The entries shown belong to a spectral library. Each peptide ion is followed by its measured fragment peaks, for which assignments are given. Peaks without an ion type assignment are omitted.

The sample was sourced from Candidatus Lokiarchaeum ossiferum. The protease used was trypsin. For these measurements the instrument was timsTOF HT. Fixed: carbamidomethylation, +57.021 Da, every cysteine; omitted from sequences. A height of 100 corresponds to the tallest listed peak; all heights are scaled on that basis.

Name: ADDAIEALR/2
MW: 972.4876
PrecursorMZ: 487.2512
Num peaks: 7
302.095 16 b3+
359.238 14 y3+
470.264 6 y4-H2O+
601.367 100 y5+
672.399 36 y6+
787.427 95 y7+
902.458 19 y8+
How sure: 99%

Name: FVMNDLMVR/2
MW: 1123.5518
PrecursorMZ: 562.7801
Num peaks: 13
219.148 8 a2+
247.140 3 b2+
405.230 10 y3+
474.201 4 int(MNDL)
518.316 11 y4+
589.252 3 b5-H2O+
633.339 14 y5+
730.354 6 y6-NH3+
747.383 53 y6+
860.401 2 y7-H2O+
861.399 12 y7-NH3+
878.421 100 y7+
977.496 7 y8+
How sure: 99%

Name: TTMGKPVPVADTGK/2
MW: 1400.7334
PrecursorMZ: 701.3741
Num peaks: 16
316.134 10 b3-H2O+
391.162 7 b4+
491.242 6 y5+
519.258 18 b5+
600.324 7 y12++
600.828 7 y12++ isotope
601.329 9 y12++ 2nd isotope
616.302 6 b6+
670.352 9 y7-NH3+
687.387 6 a7+
692.867 7 parent-NH3++
693.372 10 parent-NH3++ isotope
715.378 6 b7+
883.495 100 y9+
1097.569 7 b11+
1198.614 9 b12+
How sure: 99%

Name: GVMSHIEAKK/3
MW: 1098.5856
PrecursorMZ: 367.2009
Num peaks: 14
275.208 14 y2+
356.136 86 int(MSH)
363.221 16 y6++
406.734 11 y7++
457.281 14 y4-H2O+
463.251 13 y8-H2O++
472.255 91 y8++
475.288 9 y4+
588.370 100 y5+
708.402 11 y6-NH3+
725.429 37 y6+
754.355 4 b7+
794.455 16 y7-H2O+
812.456 10 y7+
How sure: 99%

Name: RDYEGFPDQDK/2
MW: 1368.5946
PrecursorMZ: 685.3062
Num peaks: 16
262.143 38 y2+
373.174 49 y3-NH3+
390.196 53 y3+
487.219 28 y4-H2O+
564.242 27 b4+
584.271 21 y5-H2O+
602.285 34 y5+
676.311 54 parent-H2O++
676.788 23 parent-NH3++
740.335 98 a6+
751.298 36 b6-NH3+
768.327 89 b6+
806.373 83 y7+
980.415 100 b8+
1098.480 14 y9+
1108.457 16 b9+
How sure: 98%